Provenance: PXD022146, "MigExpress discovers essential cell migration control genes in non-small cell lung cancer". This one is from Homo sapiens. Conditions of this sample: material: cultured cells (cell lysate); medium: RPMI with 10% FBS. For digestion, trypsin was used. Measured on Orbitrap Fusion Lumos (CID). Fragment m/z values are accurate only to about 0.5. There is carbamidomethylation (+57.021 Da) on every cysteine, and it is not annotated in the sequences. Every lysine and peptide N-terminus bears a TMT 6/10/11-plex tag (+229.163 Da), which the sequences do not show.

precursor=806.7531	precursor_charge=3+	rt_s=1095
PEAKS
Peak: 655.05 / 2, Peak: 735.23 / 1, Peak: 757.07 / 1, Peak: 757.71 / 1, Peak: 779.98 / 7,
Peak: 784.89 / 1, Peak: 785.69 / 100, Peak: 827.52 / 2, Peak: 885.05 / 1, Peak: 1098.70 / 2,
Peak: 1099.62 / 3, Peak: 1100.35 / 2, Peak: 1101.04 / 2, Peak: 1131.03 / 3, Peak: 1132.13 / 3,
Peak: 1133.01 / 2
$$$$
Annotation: -
Interpretation: GSFETAKECGQM[Oxidation]QNK
Probability: 0.90
Modified residues: oxidation on M12; Calculated mass: 2417.2288 Da; Precursor mass error: +3.6 ppm; Matched intensity: 0%; Cleavages seen: 0 of 14; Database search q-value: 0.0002; From protein: UBX domain-containing protein 7 (UBXN7, O94888); Neutral mass: 2417.237 Da